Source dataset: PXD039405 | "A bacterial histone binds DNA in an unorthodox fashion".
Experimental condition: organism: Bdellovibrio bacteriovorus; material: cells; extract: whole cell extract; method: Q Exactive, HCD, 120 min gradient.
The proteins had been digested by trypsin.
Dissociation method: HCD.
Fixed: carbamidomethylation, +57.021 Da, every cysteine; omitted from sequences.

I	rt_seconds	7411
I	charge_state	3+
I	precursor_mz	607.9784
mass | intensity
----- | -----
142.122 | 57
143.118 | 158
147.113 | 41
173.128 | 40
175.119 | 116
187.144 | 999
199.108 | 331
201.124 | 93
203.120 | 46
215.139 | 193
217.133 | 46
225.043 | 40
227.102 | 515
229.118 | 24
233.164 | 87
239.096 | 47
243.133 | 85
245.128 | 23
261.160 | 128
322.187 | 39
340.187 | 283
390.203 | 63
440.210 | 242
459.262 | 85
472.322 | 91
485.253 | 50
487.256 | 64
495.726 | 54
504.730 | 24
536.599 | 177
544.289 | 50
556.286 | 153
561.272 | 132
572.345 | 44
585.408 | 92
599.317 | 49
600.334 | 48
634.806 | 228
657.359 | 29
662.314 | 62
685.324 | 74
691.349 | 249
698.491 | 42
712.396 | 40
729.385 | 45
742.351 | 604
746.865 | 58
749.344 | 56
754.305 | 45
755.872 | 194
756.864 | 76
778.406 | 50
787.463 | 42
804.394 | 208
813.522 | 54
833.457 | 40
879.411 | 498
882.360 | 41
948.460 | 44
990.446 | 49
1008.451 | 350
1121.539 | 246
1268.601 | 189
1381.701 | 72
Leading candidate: TIPELFLEHGEAYFR
Posterior probability: 99%
Chemical formula: C86H124N20O24
Error: +2.0 ppm
Intensity explained: 80%
Protein: Shikimate synthase (B9G79_02040, A0A1Z3N4N3)
Protein positions: 45-59
Species: Bdellovibrio bacteriovorus
Neutral mass: 1820.913 Da
Stretches of unproven order: T1-I2
Annotated peaks:
m/z 175.119: y1 +R
m/z 322.187: y2 +F
m/z 485.253: y3 +Y
m/z 556.286: y4 +A
m/z 685.324: y5 +E
m/z 742.351: y6 +G
m/z 879.411: y7 +H
m/z 440.210: y7(2+)
m/z 1008.451: y8 +E
m/z 504.730: y8(2+)
m/z 1121.539: y9 +L
m/z 561.272: y9(2+)
m/z 1268.601: y10 +F
m/z 634.806: y10(2+)
m/z 1381.701: y11 +L
m/z 691.349: y11(2+)
m/z 755.872: y12(2+) +E
m/z 804.394: y13(2+) +P
m/z 536.599: y13(3+)
m/z 215.139: b2 +TI
m/z 990.446: y8-H2O
m/z 495.726: y8-H2O(2+)
m/z 746.865: y12-H2O(2+)
m/z 187.144: a2
m/z 199.108: internal PE-CO
m/z 227.102: internal PE
m/z 233.164: internal LF-CO
m/z 243.133: internal EL
m/z 261.160: internal LF
m/z 340.187: internal IPE
m/z 390.203: internal ELF
m/z 487.256: internal PELF
m/z 729.385: internal PELFLE